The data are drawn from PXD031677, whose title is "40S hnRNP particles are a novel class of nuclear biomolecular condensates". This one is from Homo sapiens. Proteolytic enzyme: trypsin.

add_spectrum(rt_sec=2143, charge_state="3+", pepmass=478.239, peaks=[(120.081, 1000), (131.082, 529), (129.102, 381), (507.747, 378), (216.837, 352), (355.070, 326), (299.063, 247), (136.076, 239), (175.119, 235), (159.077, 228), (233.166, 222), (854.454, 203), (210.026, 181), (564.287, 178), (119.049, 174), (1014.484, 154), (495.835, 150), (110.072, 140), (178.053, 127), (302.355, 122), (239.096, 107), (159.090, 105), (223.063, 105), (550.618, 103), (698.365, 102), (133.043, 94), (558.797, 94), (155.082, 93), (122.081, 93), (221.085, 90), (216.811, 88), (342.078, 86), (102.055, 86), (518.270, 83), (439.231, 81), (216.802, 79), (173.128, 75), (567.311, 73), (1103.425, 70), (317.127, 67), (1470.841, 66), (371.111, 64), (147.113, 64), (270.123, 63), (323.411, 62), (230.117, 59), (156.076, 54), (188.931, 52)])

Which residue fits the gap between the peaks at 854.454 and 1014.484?
The residue mass of cysteine (C) with carbamidomethylation is 160.031, which matches the gap of 160.030.

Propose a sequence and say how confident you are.
1. SAFLC[Carbamidomethyl]GVMKTYR, 99%

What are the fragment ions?
y1 +R = 175.119, y3 +TY = 439.231, y5 +MK = 698.365, y7 +GV = 854.454, y8 +C[Carbamidomethyl] = 1014.484, y8++ = 507.747, y9++ +L = 564.287, b2 +SA = 159.077, a2 = 131.082, internal C[Carbamidomethyl]GV = 317.127, Imm-F = 120.081, Imm-C(cam) = 133.043, Imm-Y = 136.076

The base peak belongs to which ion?
The ion at m/z 120.081 is Imm-F, corresponding to the immonium ion of phenylalanine.

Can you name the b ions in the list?
b2.